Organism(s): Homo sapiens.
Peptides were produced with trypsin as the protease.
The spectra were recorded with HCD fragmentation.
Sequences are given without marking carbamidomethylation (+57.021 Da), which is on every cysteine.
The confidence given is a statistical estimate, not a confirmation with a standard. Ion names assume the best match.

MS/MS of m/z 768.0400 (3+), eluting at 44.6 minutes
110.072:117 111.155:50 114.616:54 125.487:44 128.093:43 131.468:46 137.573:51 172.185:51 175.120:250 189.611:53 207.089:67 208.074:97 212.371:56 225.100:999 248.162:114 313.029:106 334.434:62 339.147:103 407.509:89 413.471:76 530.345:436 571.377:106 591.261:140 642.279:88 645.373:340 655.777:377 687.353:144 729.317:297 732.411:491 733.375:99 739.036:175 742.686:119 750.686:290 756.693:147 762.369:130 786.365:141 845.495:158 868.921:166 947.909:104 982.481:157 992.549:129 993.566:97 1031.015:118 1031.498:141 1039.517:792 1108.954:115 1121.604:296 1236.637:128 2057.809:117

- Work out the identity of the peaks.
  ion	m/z
y(1)	175.12
y(4)	530.35
y(5)	645.37
y(6)	732.41
y(7)	845.50
y(8)	992.55
y(9)	1121.60
y(10)	1236.64
y(11)++	687.35
y(14)++	868.92
y(16)++	982.48
y(17)++	1039.52
b(2)	225.10
b(3)	339.15
b(10)++	591.26
b(11)++	655.78
b(12)++	729.32
y(17)-NH3++	1031.02
b(2)-H2O	207.09
parent-NH3+++	762.37
Imm-H	110.07

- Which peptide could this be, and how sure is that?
  SHNNLSFEHDEFLSN[+0.9840]NLKR
P(correct): 95%

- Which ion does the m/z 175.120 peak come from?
  The peak at m/z 175.120 is the ion y(1), which here means the last residue (R), charge 1+.

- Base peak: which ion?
  The signal at m/z 225.100 is annotated b(2): the first 2 residues (SH), charge 1+.

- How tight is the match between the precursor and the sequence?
  The m/z should be 768.0331 in theory, so the error is +9.0 ppm.